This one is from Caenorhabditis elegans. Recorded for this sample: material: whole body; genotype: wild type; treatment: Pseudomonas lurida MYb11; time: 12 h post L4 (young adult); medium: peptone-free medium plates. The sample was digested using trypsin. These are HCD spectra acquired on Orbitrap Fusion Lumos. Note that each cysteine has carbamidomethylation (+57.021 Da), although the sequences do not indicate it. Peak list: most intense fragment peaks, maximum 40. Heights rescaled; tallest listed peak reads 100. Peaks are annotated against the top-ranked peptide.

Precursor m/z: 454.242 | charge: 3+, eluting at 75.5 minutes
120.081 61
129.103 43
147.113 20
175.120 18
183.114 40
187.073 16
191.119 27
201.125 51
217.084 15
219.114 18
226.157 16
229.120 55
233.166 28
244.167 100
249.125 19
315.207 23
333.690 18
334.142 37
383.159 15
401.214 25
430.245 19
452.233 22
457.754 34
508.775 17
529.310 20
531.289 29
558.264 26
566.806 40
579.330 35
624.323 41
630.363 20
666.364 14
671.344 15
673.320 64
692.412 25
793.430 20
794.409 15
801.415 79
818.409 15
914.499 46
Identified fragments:
mz,ion
147.113,y1
244.167,y2
315.207,y3
673.320,y6
801.415,y7
401.214,y7^2
914.499,y8
457.754,y8^2
531.289,y9^2
566.806,y10^2
624.323,y11^2
229.120,b2
129.103,y1-H2O
226.157,y2-H2O
201.125,a2
187.073,internal DA
191.119,internal AF-CO
219.114,internal AF
334.142,internal DAF
120.081,immonium F
Rank 1: LDAFLKDNEAPK [confident, 99%]
Molecular formula: C61H97N15O20; Monoisotopic mass: 1359.7034 Da; Share of listed intensity explained: 67%; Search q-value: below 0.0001; Source protein: Nucleolar protein dao-5 (dao-5, Q9XVS4); Position in protein: 35-46; Protein's organism: Caenorhabditis elegans